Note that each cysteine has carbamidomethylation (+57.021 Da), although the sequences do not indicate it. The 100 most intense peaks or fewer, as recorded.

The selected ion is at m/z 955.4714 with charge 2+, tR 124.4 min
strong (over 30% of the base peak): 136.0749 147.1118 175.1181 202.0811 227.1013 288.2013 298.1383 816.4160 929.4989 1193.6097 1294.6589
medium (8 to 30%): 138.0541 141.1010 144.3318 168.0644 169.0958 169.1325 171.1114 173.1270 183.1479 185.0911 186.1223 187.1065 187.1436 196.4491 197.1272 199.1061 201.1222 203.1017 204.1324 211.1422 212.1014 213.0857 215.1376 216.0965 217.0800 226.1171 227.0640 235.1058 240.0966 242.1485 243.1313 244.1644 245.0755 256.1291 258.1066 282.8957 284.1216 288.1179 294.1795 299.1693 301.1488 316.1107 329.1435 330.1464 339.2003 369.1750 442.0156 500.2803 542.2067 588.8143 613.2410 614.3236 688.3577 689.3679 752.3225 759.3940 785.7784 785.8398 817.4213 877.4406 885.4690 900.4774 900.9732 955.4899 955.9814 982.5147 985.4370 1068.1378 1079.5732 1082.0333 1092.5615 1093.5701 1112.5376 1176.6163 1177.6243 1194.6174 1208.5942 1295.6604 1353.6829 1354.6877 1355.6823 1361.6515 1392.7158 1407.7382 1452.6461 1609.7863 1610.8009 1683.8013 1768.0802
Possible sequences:
- SNVSDLTTYLGASTPDLR [0.90]
Mods: none
Molecular formula: C81H132N22O31
Theoretical neutral mass: 1908.9429 Da
Precursor mass error: -7.7 ppm
Explained intensity: 37%
Backbone bonds with an ion: 13 of 17
Source protein: Sulfiredoxin-1 (SRXN1, A0A671U629)
Residues: 132-149
Taxon: Sparus aurata
Fragment annotation: 175.1181 (y1) | 288.2013 (y2) | 500.2803 (y4) | 688.3577 (y6) | 759.3940 (y7) | 816.4160 (y8) | 929.4989 (y9) | 1092.5615 (y10) | 1193.6097 (y11) | 1294.6589 (y12) | 1407.7382 (y13) | 1609.7863 (y15) | 202.0811 (b2) | 301.1488 (b3) | 284.1216 (b3-17) | 216.0965 (internal GAS) | 242.1485 (internal LGA) | 136.0749 (immonium Y) | 817.4213 (y8 M+1) | 1093.5701 (y10 M+1) | 1194.6174 (y11 M+1) | 1295.6604 (y12 M+1) | 1610.8009 (y15 M+1)

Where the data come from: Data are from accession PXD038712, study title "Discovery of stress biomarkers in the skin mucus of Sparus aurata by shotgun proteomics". organism=Sparus aurata. The digestion used trypsin. The mass spectrometer was Q Exactive.